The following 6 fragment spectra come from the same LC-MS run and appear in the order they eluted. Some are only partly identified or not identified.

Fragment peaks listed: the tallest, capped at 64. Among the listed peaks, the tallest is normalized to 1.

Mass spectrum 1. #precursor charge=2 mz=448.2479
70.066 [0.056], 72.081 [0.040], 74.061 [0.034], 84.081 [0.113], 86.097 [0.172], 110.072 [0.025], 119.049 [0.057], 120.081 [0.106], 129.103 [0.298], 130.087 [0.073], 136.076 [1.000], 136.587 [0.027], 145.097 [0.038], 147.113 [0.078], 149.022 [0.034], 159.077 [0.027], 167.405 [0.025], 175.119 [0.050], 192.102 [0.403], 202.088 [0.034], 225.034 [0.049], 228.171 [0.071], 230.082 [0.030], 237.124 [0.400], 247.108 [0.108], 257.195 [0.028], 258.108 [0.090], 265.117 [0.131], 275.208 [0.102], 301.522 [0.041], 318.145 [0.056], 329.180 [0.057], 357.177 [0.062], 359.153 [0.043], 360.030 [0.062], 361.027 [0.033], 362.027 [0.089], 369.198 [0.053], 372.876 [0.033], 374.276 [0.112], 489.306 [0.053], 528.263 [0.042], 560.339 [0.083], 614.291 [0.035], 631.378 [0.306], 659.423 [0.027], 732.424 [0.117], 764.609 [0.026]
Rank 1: YTAADVKK, probability 99%
Protein: Elongation factor Ts (tsf, A0ABY6ICE8); Organism: Streptomyces peucetius
Peak assignments:
70.066 [0.056] = ?, 72.081 [0.040] = Imm-V, 74.061 [0.034] = Imm-T, 84.081 [0.113] = Imm-K-NH3, 86.097 [0.172] = ?, 110.072 [0.025] = ?, 119.049 [0.057] = ?, 120.081 [0.106] = ?, 129.103 [0.298] = y1-H2O+, 130.087 [0.073] = y1-NH3+, 136.076 [1.000] = Imm-Y, 136.587 [0.027] = ?, 145.097 [0.038] = ?, 147.113 [0.078] = y1+, 149.022 [0.034] = ?, 159.077 [0.027] = ?, 167.405 [0.025] = ?, 175.119 [0.050] = ?, 192.102 [0.403] = ?, 202.088 [0.034] = ?, 225.034 [0.049] = ?, 228.171 [0.071] = VK internal, 230.082 [0.030] = ?, 237.124 [0.400] = a2+, 247.108 [0.108] = b2-H2O+, 257.195 [0.028] = y2-H2O+, 258.108 [0.090] = AAD internal, 265.117 [0.131] = b2+, 275.208 [0.102] = y2+, 301.522 [0.041] = ?, 318.145 [0.056] = b3-H2O+, 329.180 [0.057] = ?, 357.177 [0.062] = AADV internal, 359.153 [0.043] = TAAD internal, 360.030 [0.062] = ?, 361.027 [0.033] = ?, 362.027 [0.089] = ?, 369.198 [0.053] = ?, 372.876 [0.033] = ?, 374.276 [0.112] = y3+, 489.306 [0.053] = y4+, 528.263 [0.042] = ?, 560.339 [0.083] = y5+, 614.291 [0.035] = ?, 631.378 [0.306] = y6+, 659.423 [0.027] = ?, 732.424 [0.117] = y7+, 764.609 [0.026] = ?

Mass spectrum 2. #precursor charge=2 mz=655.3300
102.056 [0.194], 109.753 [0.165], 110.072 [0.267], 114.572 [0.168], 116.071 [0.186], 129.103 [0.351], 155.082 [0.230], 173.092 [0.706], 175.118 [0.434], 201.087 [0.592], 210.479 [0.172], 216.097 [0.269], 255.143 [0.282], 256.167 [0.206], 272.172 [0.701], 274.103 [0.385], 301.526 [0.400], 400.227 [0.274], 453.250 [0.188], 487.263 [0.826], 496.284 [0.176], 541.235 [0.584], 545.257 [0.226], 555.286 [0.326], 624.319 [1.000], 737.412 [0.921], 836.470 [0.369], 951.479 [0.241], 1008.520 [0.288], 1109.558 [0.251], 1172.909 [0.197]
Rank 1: AETGDVLHSGAPR, probability 99%
Peak assignments:
102.056 [0.194] = ?, 109.753 [0.165] = ?, 110.072 [0.267] = Imm-H, 114.572 [0.168] = ?, 116.071 [0.186] = ?, 129.103 [0.351] = ?, 155.082 [0.230] = ?, 173.092 [0.706] = a2+, 175.118 [0.434] = y1+, 201.087 [0.592] = b2+, 210.479 [0.172] = ?, 216.097 [0.269] = SGA internal, 255.143 [0.282] = y2-NH3+, 256.167 [0.206] = ?, 272.172 [0.701] = y2+, 274.103 [0.385] = TGD internal, 301.526 [0.400] = ?, 400.227 [0.274] = y4+, 453.250 [0.188] = ?, 487.263 [0.826] = y5+, 496.284 [0.176] = ?, 541.235 [0.584] = ?, 545.257 [0.226] = ?, 555.286 [0.326] = y11++, 624.319 [1.000] = y6+, 737.412 [0.921] = y7+, 836.470 [0.369] = y8+, 951.479 [0.241] = ?, 1008.520 [0.288] = y10+, 1109.558 [0.251] = y11+, 1172.909 [0.197] = ?

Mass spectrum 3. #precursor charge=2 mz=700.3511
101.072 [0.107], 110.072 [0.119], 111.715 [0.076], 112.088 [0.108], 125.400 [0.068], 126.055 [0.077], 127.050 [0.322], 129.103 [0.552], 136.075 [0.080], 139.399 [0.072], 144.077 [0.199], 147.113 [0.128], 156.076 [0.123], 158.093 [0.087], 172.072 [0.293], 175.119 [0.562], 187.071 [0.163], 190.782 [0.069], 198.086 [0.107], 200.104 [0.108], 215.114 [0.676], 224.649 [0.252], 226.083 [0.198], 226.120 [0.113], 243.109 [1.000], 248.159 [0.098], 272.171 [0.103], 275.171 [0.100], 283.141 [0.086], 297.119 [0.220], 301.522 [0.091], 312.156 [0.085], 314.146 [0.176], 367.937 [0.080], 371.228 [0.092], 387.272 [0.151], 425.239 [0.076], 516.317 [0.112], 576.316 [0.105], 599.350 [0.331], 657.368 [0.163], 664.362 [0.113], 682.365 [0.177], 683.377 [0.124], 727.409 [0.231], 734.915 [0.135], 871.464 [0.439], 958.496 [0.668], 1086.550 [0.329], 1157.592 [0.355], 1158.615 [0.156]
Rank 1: (cam)-NAAQSGSGAPDVIR, probability 70%
Peak assignments:
101.072 [0.107] = Imm-Q, 110.072 [0.119] = ?, 111.715 [0.076] = ?, 112.088 [0.108] = Imm-R-NH3, 125.400 [0.068] = ?, 126.055 [0.077] = ?, 127.050 [0.322] = ?, 129.103 [0.552] = ?, 136.075 [0.080] = ?, 139.399 [0.072] = ?, 144.077 [0.199] = a1+, 147.113 [0.128] = ?, 156.076 [0.123] = ?, 158.093 [0.087] = y1-NH3+, 172.072 [0.293] = b1+, 175.119 [0.562] = y1+, 187.071 [0.163] = ?, 190.782 [0.069] = ?, 198.086 [0.107] = ?, 200.104 [0.108] = AQ internal, 215.114 [0.676] = a2+, 224.649 [0.252] = ?, 226.083 [0.198] = b2-NH3+, 226.120 [0.113] = GAP internal, 243.109 [1.000] = b2+, 248.159 [0.098] = ?, 272.171 [0.103] = ?, 275.171 [0.100] = ?, 283.141 [0.086] = ?, 297.119 [0.220] = b3-NH3+, 301.522 [0.091] = ?, 312.156 [0.085] = PDV internal, 314.146 [0.176] = b3+, 367.937 [0.080] = ?, 371.228 [0.092] = ?, 387.272 [0.151] = y3+, 425.239 [0.076] = PDVI internal, 516.317 [0.112] = ?, 576.316 [0.105] = ?, 599.350 [0.331] = y5+, 657.368 [0.163] = ?, 664.362 [0.113] = ?, 682.365 [0.177] = ?, 683.377 [0.124] = ?, 727.409 [0.231] = y7+, 734.915 [0.135] = ?, 871.464 [0.439] = y9+, 958.496 [0.668] = y10+, 1086.550 [0.329] = y11+, 1157.592 [0.355] = y12+, 1158.615 [0.156] = ?

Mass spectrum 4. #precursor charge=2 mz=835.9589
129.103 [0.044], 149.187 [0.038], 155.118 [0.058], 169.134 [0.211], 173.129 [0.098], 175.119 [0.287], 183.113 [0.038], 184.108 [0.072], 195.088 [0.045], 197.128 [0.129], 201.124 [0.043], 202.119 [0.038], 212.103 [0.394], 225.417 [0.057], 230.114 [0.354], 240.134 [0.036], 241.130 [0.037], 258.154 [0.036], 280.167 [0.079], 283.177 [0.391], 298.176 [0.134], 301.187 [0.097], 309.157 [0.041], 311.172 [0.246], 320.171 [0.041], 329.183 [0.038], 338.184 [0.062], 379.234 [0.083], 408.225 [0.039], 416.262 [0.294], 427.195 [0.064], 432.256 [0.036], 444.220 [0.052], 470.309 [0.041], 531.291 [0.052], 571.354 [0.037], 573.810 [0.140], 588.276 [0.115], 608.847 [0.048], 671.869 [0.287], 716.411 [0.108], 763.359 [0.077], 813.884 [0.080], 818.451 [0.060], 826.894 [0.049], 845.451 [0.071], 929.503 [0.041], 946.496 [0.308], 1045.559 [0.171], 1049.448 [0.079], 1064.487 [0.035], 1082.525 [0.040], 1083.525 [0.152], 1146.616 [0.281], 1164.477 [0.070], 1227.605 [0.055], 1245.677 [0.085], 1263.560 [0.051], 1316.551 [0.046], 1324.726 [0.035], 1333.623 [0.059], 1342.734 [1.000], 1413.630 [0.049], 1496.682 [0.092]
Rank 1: AGTVPVTVTEK(cam)DGALR, probability 75%
Peak assignments:
129.103 [0.044] = ?, 149.187 [0.038] = ?, 155.118 [0.058] = ?, 169.134 [0.211] = VP-CO internal, 173.129 [0.098] = TV-CO internal, 175.119 [0.287] = y1+, 183.113 [0.038] = TV-H2O internal, 184.108 [0.072] = ?, 195.088 [0.045] = ?, 197.128 [0.129] = VP internal, 201.124 [0.043] = TV internal, 202.119 [0.038] = a3+, 212.103 [0.394] = b3-H2O+, 225.417 [0.057] = ?, 230.114 [0.354] = b3+, 240.134 [0.036] = ?, 241.130 [0.037] = ?, 258.154 [0.036] = ?, 280.167 [0.079] = TVP-H2O internal, 283.177 [0.391] = ?, 298.176 [0.134] = TVP internal, 301.187 [0.097] = a4+, 309.157 [0.041] = ?, 311.172 [0.246] = b4-H2O+, 320.171 [0.041] = ?, 329.183 [0.038] = b4+, 338.184 [0.062] = ?, 379.234 [0.083] = ?, 408.225 [0.039] = b5-H2O+, 416.262 [0.294] = y4+, 427.195 [0.064] = ?, 432.256 [0.036] = ?, 444.220 [0.052] = ?, 470.309 [0.041] = ?, 531.291 [0.052] = y5+, 571.354 [0.037] = ?, 573.810 [0.140] = y10++, 588.276 [0.115] = ?, 608.847 [0.048] = ?, 671.869 [0.287] = y12++, 716.411 [0.108] = y6+, 763.359 [0.077] = ?, 813.884 [0.080] = ?, 818.451 [0.060] = ?, 826.894 [0.049] = ?, 845.451 [0.071] = y7+, 929.503 [0.041] = ?, 946.496 [0.308] = y8+, 1045.559 [0.171] = y9+, 1049.448 [0.079] = ?, 1064.487 [0.035] = ?, 1082.525 [0.040] = ?, 1083.525 [0.152] = ?, 1146.616 [0.281] = y10+, 1164.477 [0.070] = ?, 1227.605 [0.055] = ?, 1245.677 [0.085] = y11+, 1263.560 [0.051] = ?, 1316.551 [0.046] = ?, 1324.726 [0.035] = y12-H2O+, 1333.623 [0.059] = ?, 1342.734 [1.000] = y12+, 1413.630 [0.049] = ?, 1496.682 [0.092] = ?

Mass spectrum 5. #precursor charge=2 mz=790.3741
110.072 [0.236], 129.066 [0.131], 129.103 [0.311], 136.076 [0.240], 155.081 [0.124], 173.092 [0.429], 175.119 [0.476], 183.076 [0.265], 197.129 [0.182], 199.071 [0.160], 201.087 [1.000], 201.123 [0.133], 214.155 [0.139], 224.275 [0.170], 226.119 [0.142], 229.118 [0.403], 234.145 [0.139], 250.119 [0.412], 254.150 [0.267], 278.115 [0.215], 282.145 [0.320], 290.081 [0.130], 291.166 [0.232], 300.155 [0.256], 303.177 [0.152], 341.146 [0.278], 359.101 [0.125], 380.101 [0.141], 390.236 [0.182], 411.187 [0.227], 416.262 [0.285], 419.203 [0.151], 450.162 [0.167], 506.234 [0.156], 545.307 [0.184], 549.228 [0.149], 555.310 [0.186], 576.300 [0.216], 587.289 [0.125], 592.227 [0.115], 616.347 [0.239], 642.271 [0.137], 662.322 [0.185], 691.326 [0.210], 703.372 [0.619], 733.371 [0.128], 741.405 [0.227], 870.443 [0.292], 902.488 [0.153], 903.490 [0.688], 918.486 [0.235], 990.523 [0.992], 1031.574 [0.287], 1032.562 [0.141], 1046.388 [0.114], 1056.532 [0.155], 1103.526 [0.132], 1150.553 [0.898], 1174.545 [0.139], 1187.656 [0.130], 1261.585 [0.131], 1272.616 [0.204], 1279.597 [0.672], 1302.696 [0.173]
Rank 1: EAVEC(cam)SLSSAELQR selected as M+1, probability 90%
Peak assignments:
110.072 [0.236] = ?, 129.066 [0.131] = ?, 129.103 [0.311] = ?, 136.076 [0.240] = ?, 155.081 [0.124] = ?, 173.092 [0.429] = a2+, 175.119 [0.476] = y1+, 183.076 [0.265] = b2-H2O+, 197.129 [0.182] = ?, 199.071 [0.160] = ?, 201.087 [1.000] = b2+, 201.123 [0.133] = SL internal, 214.155 [0.139] = ?, 224.275 [0.170] = ?, 226.119 [0.142] = ?, 229.118 [0.403] = VE internal, 234.145 [0.139] = ?, 250.119 [0.412] = ?, 254.150 [0.267] = ?, 278.115 [0.215] = ?, 282.145 [0.320] = b3-H2O+, 290.081 [0.130] = EC(cam) internal, 291.166 [0.232] = ?, 300.155 [0.256] = b3+, 303.177 [0.152] = y2+, 341.146 [0.278] = ?, 359.101 [0.125] = ?, 380.101 [0.141] = ?, 390.236 [0.182] = ?, 411.187 [0.227] = b4-H2O+, 416.262 [0.285] = y3+, 419.203 [0.151] = ?, 450.162 [0.167] = ?, 506.234 [0.156] = ?, 545.307 [0.184] = y4+, 549.228 [0.149] = ?, 555.310 [0.186] = ?, 576.300 [0.216] = ?, 587.289 [0.125] = ?, 592.227 [0.115] = ?, 616.347 [0.239] = y5+, 642.271 [0.137] = ?, 662.322 [0.185] = ?, 691.326 [0.210] = ?, 703.372 [0.619] = y6+, 733.371 [0.128] = ?, 741.405 [0.227] = ?, 870.443 [0.292] = ?, 902.488 [0.153] = ?, 903.490 [0.688] = y8+, 918.486 [0.235] = ?, 990.523 [0.992] = y9+, 1031.574 [0.287] = ?, 1032.562 [0.141] = ?, 1046.388 [0.114] = ?, 1056.532 [0.155] = ?, 1103.526 [0.132] = ?, 1150.553 [0.898] = y10+, 1174.545 [0.139] = ?, 1187.656 [0.130] = ?, 1261.585 [0.131] = y11-H2O+, 1272.616 [0.204] = ?, 1279.597 [0.672] = y11+, 1302.696 [0.173] = ?

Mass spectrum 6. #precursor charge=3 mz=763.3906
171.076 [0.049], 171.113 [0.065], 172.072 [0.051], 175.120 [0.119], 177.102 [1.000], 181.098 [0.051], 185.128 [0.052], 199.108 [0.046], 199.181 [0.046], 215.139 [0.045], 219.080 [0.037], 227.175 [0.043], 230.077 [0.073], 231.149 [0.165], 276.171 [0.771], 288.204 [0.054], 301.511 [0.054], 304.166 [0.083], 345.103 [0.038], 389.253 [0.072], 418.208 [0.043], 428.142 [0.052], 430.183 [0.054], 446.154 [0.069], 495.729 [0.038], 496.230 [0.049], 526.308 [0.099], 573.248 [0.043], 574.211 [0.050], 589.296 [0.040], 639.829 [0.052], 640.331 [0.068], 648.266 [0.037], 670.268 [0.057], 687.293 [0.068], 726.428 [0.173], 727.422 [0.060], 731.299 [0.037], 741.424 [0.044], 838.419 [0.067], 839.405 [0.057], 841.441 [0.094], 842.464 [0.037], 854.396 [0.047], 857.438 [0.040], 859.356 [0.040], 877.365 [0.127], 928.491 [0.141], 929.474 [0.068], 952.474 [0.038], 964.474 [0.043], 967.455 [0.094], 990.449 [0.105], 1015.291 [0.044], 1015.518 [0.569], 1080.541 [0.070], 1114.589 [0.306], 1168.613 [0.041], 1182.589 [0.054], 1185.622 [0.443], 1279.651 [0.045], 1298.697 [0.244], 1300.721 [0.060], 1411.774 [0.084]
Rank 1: (cam)-FVNDDTQLLAVSSDSIHTLR, probability 75%
Peak assignments:
171.076 [0.049] = ?, 171.113 [0.065] = AV internal, 172.072 [0.051] = ?, 175.120 [0.119] = y1+, 177.102 [1.000] = a1+, 181.098 [0.051] = ?, 185.128 [0.052] = LA internal, 199.108 [0.046] = ?, 199.181 [0.046] = LL-CO internal, 215.139 [0.045] = TL internal, 219.080 [0.037] = ?, 227.175 [0.043] = LL internal, 230.077 [0.073] = ND internal, 231.149 [0.165] = ?, 276.171 [0.771] = a2+, 288.204 [0.054] = y2+, 301.511 [0.054] = ?, 304.166 [0.083] = b2+, 345.103 [0.038] = NDD internal, 389.253 [0.072] = y3+, 418.208 [0.043] = b3+, 428.142 [0.052] = ?, 430.183 [0.054] = ?, 446.154 [0.069] = NDDT internal, 495.729 [0.038] = ?, 496.230 [0.049] = ?, 526.308 [0.099] = y4+, 573.248 [0.043] = ?, 574.211 [0.050] = ?, 589.296 [0.040] = ?, 639.829 [0.052] = ?, 640.331 [0.068] = ?, 648.266 [0.037] = b5+, 670.268 [0.057] = ?, 687.293 [0.068] = ?, 726.428 [0.173] = y6+, 727.422 [0.060] = ?, 731.299 [0.037] = b6-H2O+, 741.424 [0.044] = ?, 838.419 [0.067] = ?, 839.405 [0.057] = ?, 841.441 [0.094] = y7+, 842.464 [0.037] = ?, 854.396 [0.047] = ?, 857.438 [0.040] = ?, 859.356 [0.040] = b7-H2O+, 877.365 [0.127] = b7+, 928.491 [0.141] = y8+, 929.474 [0.068] = ?, 952.474 [0.038] = ?, 964.474 [0.043] = ?, 967.455 [0.094] = ?, 990.449 [0.105] = b8+, 1015.291 [0.044] = ?, 1015.518 [0.569] = y9+, 1080.541 [0.070] = ?, 1114.589 [0.306] = y10+, 1168.613 [0.041] = y11-NH3+, 1182.589 [0.054] = ?, 1185.622 [0.443] = y11+, 1279.651 [0.045] = ?, 1298.697 [0.244] = y12+, 1300.721 [0.060] = ?, 1411.774 [0.084] = y13+

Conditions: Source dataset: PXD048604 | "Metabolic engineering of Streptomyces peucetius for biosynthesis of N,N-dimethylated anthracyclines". Sample from Streptomyces peucetius subsp. caesius. Protein digestion was performed with trypsin. These are HCD spectra acquired on Q Exactive HF.